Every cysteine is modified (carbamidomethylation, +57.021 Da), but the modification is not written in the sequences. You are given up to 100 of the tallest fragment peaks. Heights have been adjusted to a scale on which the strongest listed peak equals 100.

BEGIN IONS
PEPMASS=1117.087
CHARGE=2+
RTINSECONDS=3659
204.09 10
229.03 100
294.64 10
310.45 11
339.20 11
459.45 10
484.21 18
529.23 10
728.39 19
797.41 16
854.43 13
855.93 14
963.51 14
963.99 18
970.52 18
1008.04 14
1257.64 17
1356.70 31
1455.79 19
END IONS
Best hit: KTKEQANAVSEAVVSSVNTVAT
Reliability: low
Marked peaks:
mz,ion
1356.70,b(13)
1455.79,b(14)
728.39,b(14)++
970.52,b(9)
963.99,b(19)-NH3++
1257.64,b(12)
963.51,b(19)-H2O++
854.43,b(8)-NH3

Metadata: The sample derives from Homo sapiens. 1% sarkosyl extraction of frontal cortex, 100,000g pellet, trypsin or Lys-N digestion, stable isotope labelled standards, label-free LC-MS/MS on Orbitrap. Experimental condition: material: frontal cortex; clinical group: Alzheimer's disease. Proteins were digested with Lys-N. The fragmentation method was HCD, and the measurements were made on Orbitrap Eclipse.